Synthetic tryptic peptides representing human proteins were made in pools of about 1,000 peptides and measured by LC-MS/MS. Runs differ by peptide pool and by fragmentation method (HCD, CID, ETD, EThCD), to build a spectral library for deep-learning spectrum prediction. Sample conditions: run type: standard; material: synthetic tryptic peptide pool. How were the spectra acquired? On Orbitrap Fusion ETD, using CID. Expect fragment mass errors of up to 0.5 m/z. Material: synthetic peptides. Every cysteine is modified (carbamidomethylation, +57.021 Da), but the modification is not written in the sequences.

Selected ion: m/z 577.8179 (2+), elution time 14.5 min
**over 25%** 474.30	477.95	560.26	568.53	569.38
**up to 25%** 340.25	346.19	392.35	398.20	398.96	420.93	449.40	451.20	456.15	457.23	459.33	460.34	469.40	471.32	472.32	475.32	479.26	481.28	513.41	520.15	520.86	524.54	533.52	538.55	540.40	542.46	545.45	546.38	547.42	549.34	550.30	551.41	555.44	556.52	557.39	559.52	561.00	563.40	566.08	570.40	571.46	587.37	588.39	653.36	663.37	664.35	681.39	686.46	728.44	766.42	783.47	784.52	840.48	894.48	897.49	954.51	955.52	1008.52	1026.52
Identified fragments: y4 (474.30), y5 (587.37), y6 (686.46), y7 (783.47), y8 (840.48), y8++ (420.93), y9 (897.49), y9++ (449.40), y10 (954.51), y10++ (477.95), y11++ (542.46), b8 (681.39), b10 (894.48), b11 (1008.52), y4-NH3 (457.23), y7-NH3 (766.42), b6-H2O (451.20), b7-H2O (550.30), b8-H2O (663.37), a8 (653.36), parent-H2O++ (568.53), y4 M+1 (475.32), y5 M+1 (588.39), y7 M+1 (784.52), y10 M+1 (955.52)
Call: AEGGGPVLGRNK
How sure: 0.99
PTMs: none
Theoretical neutral mass: 1153.6204 Da
Share of listed intensity explained: 57%
Bond coverage: 10 of 11
Precursor neutral mass: 1153.621 Da
Stretches of unproven order: G9-R10